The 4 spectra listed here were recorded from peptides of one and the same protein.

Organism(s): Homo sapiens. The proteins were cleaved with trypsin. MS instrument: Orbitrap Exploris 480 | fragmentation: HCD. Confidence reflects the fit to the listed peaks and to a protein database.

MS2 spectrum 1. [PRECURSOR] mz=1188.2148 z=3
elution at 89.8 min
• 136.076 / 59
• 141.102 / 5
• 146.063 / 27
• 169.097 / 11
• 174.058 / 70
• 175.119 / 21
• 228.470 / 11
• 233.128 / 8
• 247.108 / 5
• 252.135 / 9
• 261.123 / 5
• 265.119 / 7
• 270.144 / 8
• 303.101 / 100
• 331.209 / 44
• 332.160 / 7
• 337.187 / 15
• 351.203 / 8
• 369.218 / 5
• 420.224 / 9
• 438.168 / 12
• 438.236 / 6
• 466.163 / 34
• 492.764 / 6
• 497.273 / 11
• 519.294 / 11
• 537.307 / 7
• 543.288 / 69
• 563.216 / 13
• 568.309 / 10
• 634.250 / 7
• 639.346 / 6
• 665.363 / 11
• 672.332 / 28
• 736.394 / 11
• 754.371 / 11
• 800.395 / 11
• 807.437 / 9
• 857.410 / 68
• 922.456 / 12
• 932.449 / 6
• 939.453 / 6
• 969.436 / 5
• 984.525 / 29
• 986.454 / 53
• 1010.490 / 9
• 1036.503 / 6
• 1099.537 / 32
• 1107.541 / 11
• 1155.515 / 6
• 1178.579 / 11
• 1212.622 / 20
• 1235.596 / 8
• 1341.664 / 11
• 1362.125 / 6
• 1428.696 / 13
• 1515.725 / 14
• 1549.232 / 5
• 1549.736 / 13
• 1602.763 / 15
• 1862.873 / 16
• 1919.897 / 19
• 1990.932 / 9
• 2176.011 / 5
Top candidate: (ac)-MEYPAPATVQAADGGAAGPYSSSELLEGQEPDGVR [0.99]
Fragment assignments:
• 136.076 / 59 (Y immonium)
• 141.102 / 5 (int. PA-CO)
• 146.063 / 27 (a1)
• 169.097 / 11 (int. PA)
• 174.058 / 70 (b1)
• 175.119 / 21 (y1)
• 228.470 / 11 (n/a)
• 233.128 / 8 (int. YP-CO)
• 247.108 / 5 (n/a)
• 252.135 / 9 (int. PAT-H2O)
• 261.123 / 5 (int. YP)
• 265.119 / 7 (n/a)
• 270.144 / 8 (int. PAT)
• 303.101 / 100 (b2)
• 331.209 / 44 (y3)
• 332.160 / 7 (int. YPA)
• 337.187 / 15 (int. PAPA)
• 351.203 / 8 (n/a)
• 369.218 / 5 (n/a)
• 420.224 / 9 (n/a)
• 438.168 / 12 (a3)
• 438.236 / 6 (int. PAPAT)
• 466.163 / 34 (b3)
• 492.764 / 6 (n/a)
• 497.273 / 11 (int. PATVQ)
• 519.294 / 11 (n/a)
• 537.307 / 7 (int. PAPATV)
• 543.288 / 69 (y5)
• 563.216 / 13 (b4)
• 568.309 / 10 (int. PATVQA)
• 634.250 / 7 (b5)
• 639.346 / 6 (n/a)
• 665.363 / 11 (n/a)
• 672.332 / 28 (y6)
• 736.394 / 11 (n/a)
• 754.371 / 11 (n/a)
• 800.395 / 11 (y7)
• 807.437 / 9 (n/a)
• 857.410 / 68 (y8)
• 922.456 / 12 (n/a)
• 932.449 / 6 (n/a)
• 939.453 / 6 (n/a)
• 969.436 / 5 (y9-NH3)
• 984.525 / 29 (n/a)
• 986.454 / 53 (y9)
• 1010.490 / 9 (n/a)
• 1036.503 / 6 (n/a)
• 1099.537 / 32 (y10)
• 1107.541 / 11 (n/a)
• 1155.515 / 6 (n/a)
• 1178.579 / 11 (n/a)
• 1212.622 / 20 (y11)
• 1235.596 / 8 (n/a)
• 1341.664 / 11 (y12)
• 1362.125 / 6 (n/a)
• 1428.696 / 13 (y13)
• 1515.725 / 14 (y14)
• 1549.232 / 5 (y32^2)
• 1549.736 / 13 (y32^2+i)
• 1602.763 / 15 (y15)
• 1862.873 / 16 (y17)
• 1919.897 / 19 (y18)
• 1990.932 / 9 (y19)
• 2176.011 / 5 (y22)

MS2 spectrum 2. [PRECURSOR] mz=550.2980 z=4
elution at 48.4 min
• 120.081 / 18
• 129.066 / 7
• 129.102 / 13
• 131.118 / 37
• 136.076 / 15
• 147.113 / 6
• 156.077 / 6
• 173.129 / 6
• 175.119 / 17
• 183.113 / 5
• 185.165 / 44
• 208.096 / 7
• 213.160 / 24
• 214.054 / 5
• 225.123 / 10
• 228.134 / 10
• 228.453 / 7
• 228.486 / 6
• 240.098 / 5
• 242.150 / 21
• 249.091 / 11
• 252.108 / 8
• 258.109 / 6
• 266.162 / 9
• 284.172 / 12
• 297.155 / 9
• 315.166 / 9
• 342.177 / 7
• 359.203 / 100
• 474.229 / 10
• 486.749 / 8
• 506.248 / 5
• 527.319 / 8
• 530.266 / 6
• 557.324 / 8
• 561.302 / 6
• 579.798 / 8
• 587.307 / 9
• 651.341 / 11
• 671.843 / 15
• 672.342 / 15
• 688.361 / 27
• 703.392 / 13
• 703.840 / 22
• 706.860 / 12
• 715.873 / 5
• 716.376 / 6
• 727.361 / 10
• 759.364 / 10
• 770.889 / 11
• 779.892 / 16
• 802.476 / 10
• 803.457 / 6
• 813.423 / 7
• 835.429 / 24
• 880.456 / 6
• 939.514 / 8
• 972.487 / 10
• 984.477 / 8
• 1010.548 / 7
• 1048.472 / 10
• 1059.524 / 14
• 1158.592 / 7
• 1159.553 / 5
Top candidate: IVLNSIEQYQAHVSGFKHK [0.99]
Fragment assignments:
• 120.081 / 18 (F immonium)
• 129.066 / 7 (n/a)
• 129.102 / 13 (y1-H2O)
• 131.118 / 37 (n/a)
• 136.076 / 15 (Y immonium)
• 147.113 / 6 (y1)
• 156.077 / 6 (n/a)
• 173.129 / 6 (n/a)
• 175.119 / 17 (n/a)
• 183.113 / 5 (n/a)
• 185.165 / 44 (a2)
• 208.096 / 7 (n/a)
• 213.160 / 24 (b2)
• 214.054 / 5 (n/a)
• 225.123 / 10 (n/a)
• 228.134 / 10 (n/a)
• 228.453 / 7 (n/a)
• 228.486 / 6 (n/a)
• 240.098 / 5 (n/a)
• 242.150 / 21 (n/a)
• 249.091 / 11 (n/a)
• 252.108 / 8 (n/a)
• 258.109 / 6 (n/a)
• 266.162 / 9 (y2-H2O)
• 284.172 / 12 (y2)
• 297.155 / 9 (int. LNS-H2O)
• 315.166 / 9 (int. LNS)
• 342.177 / 7 (n/a)
• 359.203 / 100 (n/a)
• 474.229 / 10 (n/a)
• 486.749 / 8 (n/a)
• 506.248 / 5 (n/a)
• 527.319 / 8 (b5)
• 530.266 / 6 (n/a)
• 557.324 / 8 (n/a)
• 561.302 / 6 (y10-NH3^2)
• 579.798 / 8 (n/a)
• 587.307 / 9 (n/a)
• 651.341 / 11 (y11^2)
• 671.843 / 15 (n/a)
• 672.342 / 15 (n/a)
• 688.361 / 27 (n/a)
• 703.392 / 13 (y6)
• 703.840 / 22 (n/a)
• 706.860 / 12 (y12-NH3^2)
• 715.873 / 5 (n/a)
• 716.376 / 6 (n/a)
• 727.361 / 10 (n/a)
• 759.364 / 10 (n/a)
• 770.889 / 11 (y13-H2O^2)
• 779.892 / 16 (y13^2)
• 802.476 / 10 (n/a)
• 803.457 / 6 (n/a)
• 813.423 / 7 (n/a)
• 835.429 / 24 (n/a)
• 880.456 / 6 (n/a)
• 939.514 / 8 (y8)
• 972.487 / 10 (n/a)
• 984.477 / 8 (n/a)
• 1010.548 / 7 (y9)
• 1048.472 / 10 (n/a)
• 1059.524 / 14 (n/a)
• 1158.592 / 7 (n/a)
• 1159.553 / 5 (n/a)

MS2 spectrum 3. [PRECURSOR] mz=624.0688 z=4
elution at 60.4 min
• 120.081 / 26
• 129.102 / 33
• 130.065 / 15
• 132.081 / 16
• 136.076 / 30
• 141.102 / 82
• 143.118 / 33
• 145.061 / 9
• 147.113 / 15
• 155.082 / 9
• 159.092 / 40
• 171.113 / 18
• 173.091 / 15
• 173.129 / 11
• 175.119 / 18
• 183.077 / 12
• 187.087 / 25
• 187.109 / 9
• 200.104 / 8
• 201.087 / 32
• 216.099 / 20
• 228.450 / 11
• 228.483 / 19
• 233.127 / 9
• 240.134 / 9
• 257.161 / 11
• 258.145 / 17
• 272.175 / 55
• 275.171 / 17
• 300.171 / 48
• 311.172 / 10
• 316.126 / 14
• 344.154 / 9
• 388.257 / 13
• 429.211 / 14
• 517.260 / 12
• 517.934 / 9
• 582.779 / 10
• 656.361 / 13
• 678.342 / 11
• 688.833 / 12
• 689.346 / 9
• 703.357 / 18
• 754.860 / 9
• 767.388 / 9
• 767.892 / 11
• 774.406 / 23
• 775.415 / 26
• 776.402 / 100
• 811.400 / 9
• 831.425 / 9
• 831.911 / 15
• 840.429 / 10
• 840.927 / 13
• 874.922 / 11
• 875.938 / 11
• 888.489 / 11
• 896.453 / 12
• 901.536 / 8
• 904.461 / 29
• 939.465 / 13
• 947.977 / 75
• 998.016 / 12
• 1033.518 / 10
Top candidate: LWEAVSGAQPVGREEVEHMIQK [0.99]
Fragment assignments:
• 120.081 / 26 (n/a)
• 129.102 / 33 (y1-H2O)
• 130.065 / 15 (n/a)
• 132.081 / 16 (n/a)
• 136.076 / 30 (n/a)
• 141.102 / 82 (n/a)
• 143.118 / 33 (int. AV-CO)
• 145.061 / 9 (int. SG)
• 147.113 / 15 (y1)
• 155.082 / 9 (n/a)
• 159.092 / 40 (W immonium)
• 171.113 / 18 (int. AV)
• 173.091 / 15 (int. EA-CO)
• 173.129 / 11 (n/a)
• 175.119 / 18 (n/a)
• 183.077 / 12 (int. EA-H2O)
• 187.087 / 25 (n/a)
• 187.109 / 9 (int. VS)
• 200.104 / 8 (int. AQ)
• 201.087 / 32 (int. EA)
• 216.099 / 20 (int. SGA)
• 228.450 / 11 (n/a)
• 228.483 / 19 (n/a)
• 233.127 / 9 (n/a)
• 240.134 / 9 (n/a)
• 257.161 / 11 (y2-H2O)
• 258.145 / 17 (y2-NH3)
• 272.175 / 55 (a2)
• 275.171 / 17 (y2)
• 300.171 / 48 (b2)
• 311.172 / 10 (n/a)
• 316.126 / 14 (n/a)
• 344.154 / 9 (int. SGAQ)
• 388.257 / 13 (y3)
• 429.211 / 14 (b3)
• 517.260 / 12 (n/a)
• 517.934 / 9 (y13^3)
• 582.779 / 10 (n/a)
• 656.361 / 13 (y5)
• 678.342 / 11 (y11^2)
• 688.833 / 12 (n/a)
• 689.346 / 9 (n/a)
• 703.357 / 18 (n/a)
• 754.860 / 9 (n/a)
• 767.388 / 9 (y6-H2O)
• 767.892 / 11 (y13-NH3^2)
• 774.406 / 23 (n/a)
• 775.415 / 26 (n/a)
• 776.402 / 100 (y13^2)
• 811.400 / 9 (n/a)
• 831.425 / 9 (y14-H2O^2)
• 831.911 / 15 (y14-NH3^2)
• 840.429 / 10 (y14^2)
• 840.927 / 13 (y14^2+i)
• 874.922 / 11 (n/a)
• 875.938 / 11 (y15^2)
• 888.489 / 11 (n/a)
• 896.453 / 12 (n/a)
• 901.536 / 8 (n/a)
• 904.461 / 29 (y16^2)
• 939.465 / 13 (y17-NH3^2)
• 947.977 / 75 (y17^2)
• 998.016 / 12 (n/a)
• 1033.518 / 10 (n/a)

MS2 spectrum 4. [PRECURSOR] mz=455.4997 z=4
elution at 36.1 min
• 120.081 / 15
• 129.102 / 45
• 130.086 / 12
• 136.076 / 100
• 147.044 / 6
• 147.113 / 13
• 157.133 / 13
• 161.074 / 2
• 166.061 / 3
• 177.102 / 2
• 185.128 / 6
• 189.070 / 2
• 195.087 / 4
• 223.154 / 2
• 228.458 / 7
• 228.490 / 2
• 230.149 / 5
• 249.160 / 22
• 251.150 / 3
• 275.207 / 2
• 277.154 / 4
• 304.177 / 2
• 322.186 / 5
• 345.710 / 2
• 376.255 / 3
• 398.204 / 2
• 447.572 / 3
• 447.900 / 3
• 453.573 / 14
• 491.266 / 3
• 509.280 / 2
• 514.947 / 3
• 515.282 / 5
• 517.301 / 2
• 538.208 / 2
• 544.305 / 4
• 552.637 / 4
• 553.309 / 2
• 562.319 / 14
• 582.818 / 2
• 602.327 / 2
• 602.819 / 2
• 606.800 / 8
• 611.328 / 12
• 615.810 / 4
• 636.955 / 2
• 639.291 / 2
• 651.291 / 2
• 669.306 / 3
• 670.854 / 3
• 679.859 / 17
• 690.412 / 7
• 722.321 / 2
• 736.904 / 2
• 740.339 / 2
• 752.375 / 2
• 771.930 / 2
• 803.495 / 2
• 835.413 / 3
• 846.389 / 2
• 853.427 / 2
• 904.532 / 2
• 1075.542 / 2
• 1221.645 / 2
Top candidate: YLAIHGMETLKGETKK [0.99]
Fragment assignments:
• 120.081 / 15 (n/a)
• 129.102 / 45 (y1-H2O)
• 130.086 / 12 (y1-NH3)
• 136.076 / 100 (Y immonium)
• 147.044 / 6 (n/a)
• 147.113 / 13 (y1)
• 157.133 / 13 (int. LA-CO)
• 161.074 / 2 (int. GM-CO)
• 166.061 / 3 (n/a)
• 177.102 / 2 (n/a)
• 185.128 / 6 (int. LA)
• 189.070 / 2 (int. GM)
• 195.087 / 4 (int. HG)
• 223.154 / 2 (int. IH-CO)
• 228.458 / 7 (n/a)
• 228.490 / 2 (n/a)
• 230.149 / 5 (int. TK)
• 249.160 / 22 (a2)
• 251.150 / 3 (int. IH)
• 275.207 / 2 (y2)
• 277.154 / 4 (b2)
• 304.177 / 2 (n/a)
• 322.186 / 5 (int. AIH)
• 345.710 / 2 (y6^2)
• 376.255 / 3 (y3)
• 398.204 / 2 (n/a)
• 447.572 / 3 (n/a)
• 447.900 / 3 (n/a)
• 453.573 / 14 (y12^3)
• 491.266 / 3 (y13^3)
• 509.280 / 2 (n/a)
• 514.947 / 3 (y14^3)
• 515.282 / 5 (y14^3+i)
• 517.301 / 2 (y9^2)
• 538.208 / 2 (n/a)
• 544.305 / 4 (y5-H2O)
• 552.637 / 4 (y15^3)
• 553.309 / 2 (n/a)
• 562.319 / 14 (y5)
• 582.818 / 2 (y10^2)
• 602.327 / 2 (y11-H2O^2)
• 602.819 / 2 (y11-NH3^2)
• 606.800 / 8 (n/a)
• 611.328 / 12 (y11^2)
• 615.810 / 4 (n/a)
• 636.955 / 2 (n/a)
• 639.291 / 2 (n/a)
• 651.291 / 2 (n/a)
• 669.306 / 3 (n/a)
• 670.854 / 3 (y12-H2O^2)
• 679.859 / 17 (y12^2)
• 690.412 / 7 (y6)
• 722.321 / 2 (n/a)
• 736.904 / 2 (n/a)
• 740.339 / 2 (n/a)
• 752.375 / 2 (n/a)
• 771.930 / 2 (n/a)
• 803.495 / 2 (y7)
• 835.413 / 3 (n/a)
• 846.389 / 2 (n/a)
• 853.427 / 2 (n/a)
• 904.532 / 2 (y8)
• 1075.542 / 2 (n/a)
• 1221.645 / 2 (y11)

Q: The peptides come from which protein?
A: Zinc finger protein 346 (ZNF346, Q9UL40).

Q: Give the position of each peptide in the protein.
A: MEYPAPATVQAADGGAAGPYSSSELLEGQEPDGVR (1-35), LWEAVSGAQPVGREEVEHMIQK (44-65), YLAIHGMETLKGETKK (104-119), IVLNSIEQYQAHVSGFKHK (246-264).

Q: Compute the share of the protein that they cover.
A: 92 of 294 residues covered (31%).